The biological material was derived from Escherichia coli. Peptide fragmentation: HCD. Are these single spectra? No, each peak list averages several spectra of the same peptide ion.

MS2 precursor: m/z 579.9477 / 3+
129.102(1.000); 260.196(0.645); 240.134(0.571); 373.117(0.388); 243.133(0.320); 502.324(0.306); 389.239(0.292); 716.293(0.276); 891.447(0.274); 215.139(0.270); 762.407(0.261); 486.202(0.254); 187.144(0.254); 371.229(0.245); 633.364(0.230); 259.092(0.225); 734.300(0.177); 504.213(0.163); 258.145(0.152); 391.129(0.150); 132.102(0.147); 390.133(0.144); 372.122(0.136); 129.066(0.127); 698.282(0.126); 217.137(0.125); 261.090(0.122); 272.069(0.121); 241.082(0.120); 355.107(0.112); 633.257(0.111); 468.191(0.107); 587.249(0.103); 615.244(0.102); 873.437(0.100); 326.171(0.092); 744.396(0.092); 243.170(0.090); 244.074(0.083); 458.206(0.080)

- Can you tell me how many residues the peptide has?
  Number of residues: 14.

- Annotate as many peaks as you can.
  y1	132.102
y2	260.196
y3	389.239
y4	502.324
y5	633.364
y6	762.407
y7	891.447
b3	391.129
b4	504.213
b5	633.257
b6	734.300
y2-NH3	243.170
y3-H2O	371.229
y6-H2O	744.396
y7-H2O	873.437
b2-H2O	272.069
b3-H2O	373.117
b4-H2O	486.202
b5-H2O	615.244
b6-H2O	716.293
internal TL-CO	187.144
internal TL	215.139
internal EK-H2O	240.134
internal EE-H2O	241.082
internal LE	243.133
internal EK	258.145
internal EE	259.092
internal EM	261.090
internal EEM-H2O	372.122
internal EEM	390.133

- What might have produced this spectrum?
  EC(cam)TLETLEEMLEKL
P(correct): 0.99

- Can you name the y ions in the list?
  y1, y2, y3, y4, y5, y6 and y7.

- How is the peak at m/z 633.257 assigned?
  m/z 633.257 is assigned as b5, that is, the first 5 residues (ECTLE), charge 1+.

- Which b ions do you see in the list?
  b3, b4, b5 and b6.